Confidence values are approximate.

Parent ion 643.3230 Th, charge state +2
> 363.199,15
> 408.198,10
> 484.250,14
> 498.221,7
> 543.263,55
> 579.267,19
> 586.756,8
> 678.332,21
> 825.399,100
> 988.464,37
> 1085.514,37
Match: ISPYFVTDSEK
Certainty: 0.99
PTMs: none
Monoisotopic mass: 1284.6238 Da
Explained intensity: 83%
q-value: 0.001
Measured neutral mass: 1284.631 Da
Specificity: one end was not made by the enzyme
Order not shown by the fragments: I1-S2, T7-K11
Explained peaks: 543.263 = y9++, 579.267 = y5, 678.332 = y6, 825.399 = y7, 988.464 = y8, 1085.514 = y9

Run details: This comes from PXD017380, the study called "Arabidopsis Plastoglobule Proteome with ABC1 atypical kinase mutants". Taxonomy: Arabidopsis thaliana. Sample conditions: strain: Col-0; time: 2.5 weeks growth; medium: soil, 16 hour photoperiod. Proteins were digested with trypsin. Data were collected on Q Exactive.